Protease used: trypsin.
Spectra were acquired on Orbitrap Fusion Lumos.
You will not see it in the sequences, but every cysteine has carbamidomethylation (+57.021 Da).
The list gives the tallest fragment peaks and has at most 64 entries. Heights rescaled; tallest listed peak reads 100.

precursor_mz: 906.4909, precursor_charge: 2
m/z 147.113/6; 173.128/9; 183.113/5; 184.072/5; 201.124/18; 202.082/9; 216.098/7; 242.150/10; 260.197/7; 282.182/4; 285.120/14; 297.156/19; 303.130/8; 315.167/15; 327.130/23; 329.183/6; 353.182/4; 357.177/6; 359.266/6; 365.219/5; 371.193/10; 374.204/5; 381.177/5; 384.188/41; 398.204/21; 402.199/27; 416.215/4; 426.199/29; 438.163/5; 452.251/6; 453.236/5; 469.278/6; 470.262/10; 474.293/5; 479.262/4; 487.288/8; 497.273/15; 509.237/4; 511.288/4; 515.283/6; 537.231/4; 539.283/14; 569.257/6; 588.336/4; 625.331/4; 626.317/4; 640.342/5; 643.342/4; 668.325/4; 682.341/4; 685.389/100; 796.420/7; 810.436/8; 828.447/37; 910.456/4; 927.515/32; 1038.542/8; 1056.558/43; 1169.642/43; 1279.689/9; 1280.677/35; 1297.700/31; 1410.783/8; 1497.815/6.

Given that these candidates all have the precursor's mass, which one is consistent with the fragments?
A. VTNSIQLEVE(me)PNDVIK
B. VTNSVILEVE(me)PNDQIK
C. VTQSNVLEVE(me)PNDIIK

A

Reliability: 90%
Labelled peaks:
685.389: y6
1056.558: y9
1169.642: y10
384.188: b4-18
828.447: y7
1280.677: y11-17
927.515: y8
1297.700: y11
426.199: int(PNDV)
402.199: b4
327.130: int(PND)
297.156: b3-18
201.124: b2
315.167: b3
497.273: b5-18
539.283: int(PNDVI)
285.120: int(TNS-18)
371.193: int(QLE)
470.262: int(QLEV)
242.150: int(IQ)
202.082: int(NS)
1279.689: y11-18
173.128: a2
1038.542: y9-18
810.436: y7-18
303.130: int(TNS)
1410.783: y12
487.288: a5
260.197: y2
216.098: int(TN)
515.283: b5
147.113: y1
359.266: y3
329.183: int(SIQ)
1497.815: y13
474.293: y4
374.204: a4
183.113: b2-18
184.072: int(NS-18)
353.182: int(QLE-18)
416.215: int(TNSI)
643.342: b6
626.317: b6-17
588.336: y5
625.331: b6-18